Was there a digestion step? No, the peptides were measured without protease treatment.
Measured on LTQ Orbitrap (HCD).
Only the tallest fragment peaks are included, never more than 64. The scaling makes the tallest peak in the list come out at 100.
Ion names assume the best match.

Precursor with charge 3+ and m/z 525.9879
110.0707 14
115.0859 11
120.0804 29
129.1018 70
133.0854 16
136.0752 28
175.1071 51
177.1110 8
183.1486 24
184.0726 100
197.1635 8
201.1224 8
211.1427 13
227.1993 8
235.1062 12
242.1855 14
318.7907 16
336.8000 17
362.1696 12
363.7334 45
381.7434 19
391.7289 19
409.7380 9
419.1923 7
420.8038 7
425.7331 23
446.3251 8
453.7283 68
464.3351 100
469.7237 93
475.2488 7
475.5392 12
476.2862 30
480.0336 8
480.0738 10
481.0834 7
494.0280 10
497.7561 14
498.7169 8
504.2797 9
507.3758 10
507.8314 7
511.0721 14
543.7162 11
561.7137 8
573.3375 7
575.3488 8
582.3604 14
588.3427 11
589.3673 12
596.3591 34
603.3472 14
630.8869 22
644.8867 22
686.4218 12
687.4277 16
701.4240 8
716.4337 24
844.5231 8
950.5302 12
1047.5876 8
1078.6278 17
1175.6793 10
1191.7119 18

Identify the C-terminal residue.
G, that is, glycine.

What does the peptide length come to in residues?
14 residues long.

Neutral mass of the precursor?
1574.942 Da, where the mass equals 3 times (m/z − 1.00728).

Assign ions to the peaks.
120.0804 -> immonium F; 136.0752 -> immonium Y; 175.1071 -> y2; 242.1855 -> b2; 362.1696 -> int DFV; 476.2862 -> a4; 504.2797 -> b4; 596.3591 -> b10++; 603.3472 -> b5; 644.8867 -> b11++; 701.4240 -> b12++; 716.4337 -> b6; 844.5231 -> b7; 1078.6278 -> b9; 1191.7119 -> b10

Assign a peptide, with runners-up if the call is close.
1. IKDFVLKYALPLVG	confident

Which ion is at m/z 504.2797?
For m/z 504.2797, the assignment is b4: the first 4 residues (IKDF), charge 1+.

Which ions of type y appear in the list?
y2.

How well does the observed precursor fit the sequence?
We calculate m/z 525.9885, so the error is -1.1 ppm.

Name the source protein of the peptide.
Protein disulfide-isomerase A4 (PDIA4, P13667), residues 385 to 398.